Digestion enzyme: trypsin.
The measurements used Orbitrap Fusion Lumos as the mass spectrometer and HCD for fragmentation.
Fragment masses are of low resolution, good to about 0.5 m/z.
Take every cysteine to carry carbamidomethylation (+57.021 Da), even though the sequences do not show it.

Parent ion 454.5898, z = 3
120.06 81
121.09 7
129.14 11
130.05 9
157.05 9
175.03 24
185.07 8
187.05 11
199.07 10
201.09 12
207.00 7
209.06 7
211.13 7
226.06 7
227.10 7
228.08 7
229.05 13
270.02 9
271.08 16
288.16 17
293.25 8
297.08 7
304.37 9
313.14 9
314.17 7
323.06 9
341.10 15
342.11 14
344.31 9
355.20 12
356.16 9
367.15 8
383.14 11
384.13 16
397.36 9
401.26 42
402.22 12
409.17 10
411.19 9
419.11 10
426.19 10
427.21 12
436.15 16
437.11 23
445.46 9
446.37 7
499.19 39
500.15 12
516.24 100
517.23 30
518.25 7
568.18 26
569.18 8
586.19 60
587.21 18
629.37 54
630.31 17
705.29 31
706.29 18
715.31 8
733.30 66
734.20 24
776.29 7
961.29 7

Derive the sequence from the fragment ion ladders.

The precursor, m/z 454.5898 with charge state 3+, has neutral mass 1360.748 Da.

The y ladder begins at 19.018 (water plus a proton) and is read from the C-terminus:
y1 175.03: +156.01 = R
y2 288.16: +113.13 = L/I
y3 401.26: +113.10 = L/I
y4 516.24: +114.98 = D
y5 629.37: +113.13 = L/I
y6 776.29: +146.92 = F
From: last y ion; to: whole peptide (MH+); difference: 585.46 = a gap, not read here

b-ion series, N-terminus onward, starting at 1.007 (a proton):
b2 271.08: +270.07 = possibly N + R (order not shown)
b3 384.13: +113.05 = L/I
b4 499.19: +115.06 = D
b5 586.19: +87.00 = S
b6 733.30: +147.11 = F

These steps get as far as <gap 270.07>LDSFLDLLR, leaving the gaps open. Read L as L or I.

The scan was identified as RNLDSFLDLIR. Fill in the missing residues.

RN accounts for the 270.07 gap (calc. 270.144).
Total: 1360.746 Da calculated, 1360.748 Da from the precursor.

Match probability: 0.99
Identified fragments:
175.03  y1 +R
288.16  y2 +I
401.26  y3 +L
201.09  y3++
516.24  y4 +D
629.37  y5 +L
776.29  y6 +F
271.08  b2 +RN
384.13  b3 +L
499.19  b4 +D
586.19  b5 +S
733.30  b6 +F
157.05  y1-H2O
568.18  b5-H2O
715.31  b6-H2O
129.14  a1
367.15  b6++ or b3-NH3
120.06  F immonium
402.22  y3 13C
500.15  b4 13C
517.23  y4 13C
569.18  b5-H2O 13C
587.21  b5 13C
630.31  y5 13C
734.20  b6 13C